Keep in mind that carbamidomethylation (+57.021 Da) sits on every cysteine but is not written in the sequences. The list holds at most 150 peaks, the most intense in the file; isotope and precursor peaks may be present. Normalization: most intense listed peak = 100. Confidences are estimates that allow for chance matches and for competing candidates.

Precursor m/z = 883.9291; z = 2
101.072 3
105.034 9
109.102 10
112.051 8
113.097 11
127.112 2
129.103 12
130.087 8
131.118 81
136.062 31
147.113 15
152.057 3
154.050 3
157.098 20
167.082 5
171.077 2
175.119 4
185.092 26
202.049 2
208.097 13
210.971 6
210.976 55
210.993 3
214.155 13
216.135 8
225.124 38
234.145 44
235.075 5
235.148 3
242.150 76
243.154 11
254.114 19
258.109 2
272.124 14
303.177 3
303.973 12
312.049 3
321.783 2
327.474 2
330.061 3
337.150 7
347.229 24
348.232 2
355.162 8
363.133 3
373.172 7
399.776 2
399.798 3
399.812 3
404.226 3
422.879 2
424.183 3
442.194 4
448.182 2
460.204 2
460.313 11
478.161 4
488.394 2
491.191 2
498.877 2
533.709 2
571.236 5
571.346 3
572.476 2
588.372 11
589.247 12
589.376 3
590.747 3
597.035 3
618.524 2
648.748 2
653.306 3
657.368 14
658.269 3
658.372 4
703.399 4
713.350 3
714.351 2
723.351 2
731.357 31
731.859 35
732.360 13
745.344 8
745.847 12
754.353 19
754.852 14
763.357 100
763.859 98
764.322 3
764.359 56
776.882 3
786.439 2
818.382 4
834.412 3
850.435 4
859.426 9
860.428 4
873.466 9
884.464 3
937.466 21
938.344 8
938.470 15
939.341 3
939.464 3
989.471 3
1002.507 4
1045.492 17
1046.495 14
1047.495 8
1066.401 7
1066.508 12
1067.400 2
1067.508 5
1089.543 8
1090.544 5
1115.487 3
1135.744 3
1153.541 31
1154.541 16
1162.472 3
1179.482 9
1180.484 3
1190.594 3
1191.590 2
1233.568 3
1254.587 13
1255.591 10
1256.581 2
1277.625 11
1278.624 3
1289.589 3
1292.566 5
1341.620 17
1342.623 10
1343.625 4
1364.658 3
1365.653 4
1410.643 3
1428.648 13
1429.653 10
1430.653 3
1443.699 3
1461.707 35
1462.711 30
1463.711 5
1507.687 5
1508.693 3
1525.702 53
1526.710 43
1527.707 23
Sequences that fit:
#1 LQPSSTSESM[+15.9949]DQLLSK (confidence 99%)
Chemical formula: C72H123N19O30S
Calculated mass: 1765.8404 Da
Mass error: +1.8 ppm
Source protein: Ataxin-2 (Atxn2, O70305)
Location: 775-790
Species: Mus musculus
Neutral mass: 1765.844 Da
Residues whose order the peaks leave open: L1-Q2
Peak identities:
101.07 immonium Q
129.10 y1-H2O
130.09 y1-NH3
147.11 y1
157.10 int PS-CO
167.08 int PS-H2O
185.09 int PS
214.16 a2
216.14 y2-H2O
225.12 b2-NH3
234.15 y2
235.08 int SM[+15.9949]
235.15 y2 iso1
242.15 b2
243.15 b2 iso1
254.11 int PSS-H2O
272.12 int PSS
347.23 y3
348.23 y3 iso1
373.17 int PSST
460.20 int PSSTS
460.31 y4
478.16 int SM[+15.9949]DQ
571.35 y5-NH3
588.37 y5
589.25 int PSSTSE
589.38 y5 iso1
703.40 y6
731.36 y14-CH4SO^2+
731.86 y14-CH4SO^2+ iso1
732.36 y14-CH4SO^2+ iso2
754.35 y14-H2O^2+
754.85 y14-H2O^2+ iso1
763.36 y14^2+
763.86 y14^2+ iso1
764.36 y14^2+ iso2
786.44 y7-CH4SO
818.38 y15-H2O^2+
850.44 y7
873.47 y8-CH4SO
937.47 y8
938.47 y8 iso1
1002.51 y9-CH4SO
1066.51 y9
1067.51 y9 iso1
1089.54 y10-CH4SO
1090.54 y10-CH4SO iso1
1115.49 b11-CH4SO
1153.54 y10
1154.54 y10 iso1
1179.48 b11
1180.48 b11 iso1
1190.59 y11-CH4SO
1191.59 y11-CH4SO iso1
1254.59 y11
1255.59 y11 iso1
1277.63 y12-CH4SO
1278.62 y12-CH4SO iso1
1341.62 y12
1342.62 y12 iso1
1343.63 y12 iso2
1364.66 y13-CH4SO
1365.65 y13-CH4SO iso1
1410.64 y13-H2O
1428.65 y13
1429.65 y13 iso1
1430.65 y13 iso2
1461.71 y14-CH4SO
1462.71 y14-CH4SO iso1
1463.71 y14-CH4SO iso2
1507.69 y14-H2O
1508.69 y14-H2O iso1
1525.70 y14
1526.71 y14 iso1
1527.71 y14 iso2

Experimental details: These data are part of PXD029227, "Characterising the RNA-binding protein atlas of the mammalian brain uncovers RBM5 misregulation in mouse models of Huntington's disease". The sample was obtained from Mus musculus. Sample details: material: brain hemisphere dissociated cells; genotype: wild type (R6/2 littermate); treatment: UV cross-linked (254 nm); extract: oligo(dT) pull-down of RNA-bound peptides; method: Q Exactive HF, C18 nanoLC, DDA. Digestion: trypsin. Fragmentation = HCD.